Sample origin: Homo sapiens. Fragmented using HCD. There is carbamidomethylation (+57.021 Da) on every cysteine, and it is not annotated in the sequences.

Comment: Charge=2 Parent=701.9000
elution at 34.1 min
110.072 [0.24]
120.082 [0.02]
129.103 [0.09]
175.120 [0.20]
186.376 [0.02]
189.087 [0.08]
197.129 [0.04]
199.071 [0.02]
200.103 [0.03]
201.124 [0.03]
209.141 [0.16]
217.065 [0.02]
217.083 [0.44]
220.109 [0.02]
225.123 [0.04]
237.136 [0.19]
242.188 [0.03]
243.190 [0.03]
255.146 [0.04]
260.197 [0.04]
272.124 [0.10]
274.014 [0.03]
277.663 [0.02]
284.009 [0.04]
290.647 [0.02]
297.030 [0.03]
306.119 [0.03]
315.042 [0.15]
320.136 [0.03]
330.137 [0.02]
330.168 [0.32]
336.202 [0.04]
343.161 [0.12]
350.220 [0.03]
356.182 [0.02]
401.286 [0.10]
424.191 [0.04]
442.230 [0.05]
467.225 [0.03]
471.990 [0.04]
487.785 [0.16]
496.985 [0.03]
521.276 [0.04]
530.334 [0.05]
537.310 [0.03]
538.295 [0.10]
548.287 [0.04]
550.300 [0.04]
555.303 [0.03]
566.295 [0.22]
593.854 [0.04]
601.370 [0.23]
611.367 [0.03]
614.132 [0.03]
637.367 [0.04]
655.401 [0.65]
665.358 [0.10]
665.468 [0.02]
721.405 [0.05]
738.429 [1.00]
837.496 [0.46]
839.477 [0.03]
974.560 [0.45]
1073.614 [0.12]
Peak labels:
- 738.429: y6
- 837.496: y7
- 974.560: y8
- 217.083: b2
- 330.168: b3
- 110.072: imm(H)
- 601.370: y5
- 566.295: b5
- 175.120: y1
- 237.136: int. VH
- 487.785: y8 2+
- 209.141: int. VH-CO
- 1073.614: y9
- 401.286: y3
- 665.358: b6
- 189.087: a2
- 530.334: y4
- 721.405: y6-NH3
- 336.202: int. VHV
- 593.854: y10 2+
- 548.287: b5-H2O
- 637.367: a6
- 537.310: y9 2+
- 350.220: int. LVH
- 199.071: b2-H2O
Proposed sequence: SELVHVHAELLR [0.99]
Molecular formula: C62H103N19O18; Error: +9.0 ppm; Bonds covered: 9 of 11; Protein: Huntingtin-interacting protein 1-related protein (HIP1R, O75146); Taxon: Homo sapiens; Neutral mass: 1401.785 Da